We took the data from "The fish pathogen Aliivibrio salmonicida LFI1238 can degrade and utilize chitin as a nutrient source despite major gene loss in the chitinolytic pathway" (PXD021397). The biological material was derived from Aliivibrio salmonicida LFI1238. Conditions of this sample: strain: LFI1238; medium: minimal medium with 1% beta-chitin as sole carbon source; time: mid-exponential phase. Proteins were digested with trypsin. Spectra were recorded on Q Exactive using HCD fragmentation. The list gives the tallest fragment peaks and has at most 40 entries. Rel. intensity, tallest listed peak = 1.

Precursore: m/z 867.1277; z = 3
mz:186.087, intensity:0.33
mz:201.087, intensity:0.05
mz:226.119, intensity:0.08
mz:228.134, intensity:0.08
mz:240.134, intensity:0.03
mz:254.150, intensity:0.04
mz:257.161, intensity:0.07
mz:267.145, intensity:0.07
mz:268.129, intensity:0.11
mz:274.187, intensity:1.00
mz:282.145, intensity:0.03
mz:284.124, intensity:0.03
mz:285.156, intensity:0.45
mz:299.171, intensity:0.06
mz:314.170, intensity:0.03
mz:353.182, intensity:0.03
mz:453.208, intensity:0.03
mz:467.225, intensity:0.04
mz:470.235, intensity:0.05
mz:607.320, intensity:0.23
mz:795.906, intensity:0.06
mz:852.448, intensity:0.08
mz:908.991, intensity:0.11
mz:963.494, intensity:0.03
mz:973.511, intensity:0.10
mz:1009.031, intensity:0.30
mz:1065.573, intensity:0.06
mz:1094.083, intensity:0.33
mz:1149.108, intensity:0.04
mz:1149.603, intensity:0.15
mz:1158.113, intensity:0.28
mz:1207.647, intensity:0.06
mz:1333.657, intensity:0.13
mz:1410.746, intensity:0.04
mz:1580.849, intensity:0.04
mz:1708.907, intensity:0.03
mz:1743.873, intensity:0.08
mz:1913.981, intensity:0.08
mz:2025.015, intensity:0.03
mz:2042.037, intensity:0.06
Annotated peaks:
ion	m/z
b2	186.087
internal AE	201.087
internal VQ	228.134
a3	257.161
b3-H2O	267.145
b3-NH3	268.129
y2	274.187
b3	285.156
internal AVQ	299.171
internal IAE	314.170
b5-NH3	453.208
b5	470.235
y5	607.320
y14²⁺	795.906
y15²⁺	852.448
y16²⁺	908.991
y17²⁺	973.511
y18²⁺	1009.031
y19²⁺	1065.573
y20²⁺	1094.083
y21-H2O²⁺	1149.108
y21-NH3²⁺	1149.603
y21²⁺	1158.113
y22²⁺	1207.647
y12	1333.657
Rank 1: NAVQGIAELITRPGMINVDFADVR
Confidence: very strong, 99%
Alternatives: -
Modified residues: none | Elemental formula: C113H187N33O35S | Calculated mass: 2598.3588 Da | Intensity explained: 86% | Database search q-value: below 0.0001 | Protein: Cell division protein FtsZ (ftsZ, B6ELH1) | Position in protein: 192-215 | Taxon: Aliivibrio salmonicida | Residues the ladder does not order: N1-A2, T11-R12, P13-D19, F20-D22, V23-R24